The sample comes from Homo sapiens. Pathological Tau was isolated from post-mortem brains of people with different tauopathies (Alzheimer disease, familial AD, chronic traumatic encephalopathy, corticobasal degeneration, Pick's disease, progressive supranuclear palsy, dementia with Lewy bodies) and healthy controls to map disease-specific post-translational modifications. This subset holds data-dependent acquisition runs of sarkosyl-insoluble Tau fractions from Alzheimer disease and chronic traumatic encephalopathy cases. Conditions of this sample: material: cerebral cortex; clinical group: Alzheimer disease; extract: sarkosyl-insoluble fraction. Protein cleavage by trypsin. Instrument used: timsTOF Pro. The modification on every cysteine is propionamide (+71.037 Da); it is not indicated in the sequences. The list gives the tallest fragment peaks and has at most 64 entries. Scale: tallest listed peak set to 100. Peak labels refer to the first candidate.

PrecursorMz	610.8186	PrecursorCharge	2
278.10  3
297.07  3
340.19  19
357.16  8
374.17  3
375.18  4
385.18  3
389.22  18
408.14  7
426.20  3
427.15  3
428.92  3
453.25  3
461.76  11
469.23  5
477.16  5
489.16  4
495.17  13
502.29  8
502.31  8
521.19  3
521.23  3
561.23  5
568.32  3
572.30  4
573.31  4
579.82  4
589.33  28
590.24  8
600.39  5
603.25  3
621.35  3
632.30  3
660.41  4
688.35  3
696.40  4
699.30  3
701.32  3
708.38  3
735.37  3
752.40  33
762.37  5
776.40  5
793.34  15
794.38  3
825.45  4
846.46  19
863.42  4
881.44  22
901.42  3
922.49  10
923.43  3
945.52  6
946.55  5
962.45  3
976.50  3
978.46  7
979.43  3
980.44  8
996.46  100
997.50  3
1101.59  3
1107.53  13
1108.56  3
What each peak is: 660.41 [y6], 846.46 [y8 +GE], 945.52 [y9 +V], 561.23 [b5], 357.16 [b3-H2O]
Likeliest peptide: CTVGEITDALK
Assignment confidence: high, 90%
Modifications: only the fixed ones
Formula: C51H89N13O19S
Explained intensity: 8%
Protein's organism: Homo sapiens
Neutral mass: 1219.623 Da
Residues the ladder does not order: C1-T2, G4-E5, I6-K11